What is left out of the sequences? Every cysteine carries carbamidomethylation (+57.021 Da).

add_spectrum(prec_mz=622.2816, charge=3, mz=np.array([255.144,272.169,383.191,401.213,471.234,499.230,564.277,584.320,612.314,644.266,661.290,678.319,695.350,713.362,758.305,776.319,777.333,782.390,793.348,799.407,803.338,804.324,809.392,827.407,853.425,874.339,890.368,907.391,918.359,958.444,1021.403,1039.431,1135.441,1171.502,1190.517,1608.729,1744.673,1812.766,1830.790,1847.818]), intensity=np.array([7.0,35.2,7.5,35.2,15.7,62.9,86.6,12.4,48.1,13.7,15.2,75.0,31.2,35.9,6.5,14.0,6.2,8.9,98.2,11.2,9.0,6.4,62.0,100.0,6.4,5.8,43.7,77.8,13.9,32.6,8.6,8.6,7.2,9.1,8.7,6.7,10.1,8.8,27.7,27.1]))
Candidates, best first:
#1 FDHVITNMNN(deam)NYEPR: 98%
PTMs: deamidation on N10
Matched intensity: 83%
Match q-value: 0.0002
Protein: Complement C1q subcomponent subunit B (C1QB, P02746)
Protein's organism: Homo sapiens
Observed mass: 1863.823 Da
Stretches of unproven order: F1-V4, P14-R15
Labelled peaks: y2 +PR 272.169, y3 +E 401.213, y4 +Y 564.277, y5 +N 678.319, y6 +N(deam) 793.348, y7 +N 907.391, b4 499.230, b5 +I 612.314, b6 +T 713.362, b7 +N 827.407, b8 +M 958.444, y2-NH3 255.144, y5-NH3 661.290, y6-NH3 776.319, y7-NH3 890.368, y8-NH3 1021.403, y9-NH3 1135.441, b6-H2O 695.350, b7-H2O 809.392, a4 471.234, a5 584.320, a7 799.407

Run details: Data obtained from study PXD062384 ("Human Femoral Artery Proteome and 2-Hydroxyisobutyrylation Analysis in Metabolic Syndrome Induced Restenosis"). Sampled organism(s): Homo sapiens. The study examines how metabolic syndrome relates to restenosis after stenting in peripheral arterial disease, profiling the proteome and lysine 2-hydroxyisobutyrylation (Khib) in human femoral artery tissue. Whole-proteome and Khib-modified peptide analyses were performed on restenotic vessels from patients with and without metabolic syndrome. Protein digestion was performed with trypsin. Data acquired on timsTOF Pro. These are deconvoluted peaks, so an ion of higher charge, the precursor included, can appear at its 1+ m/z.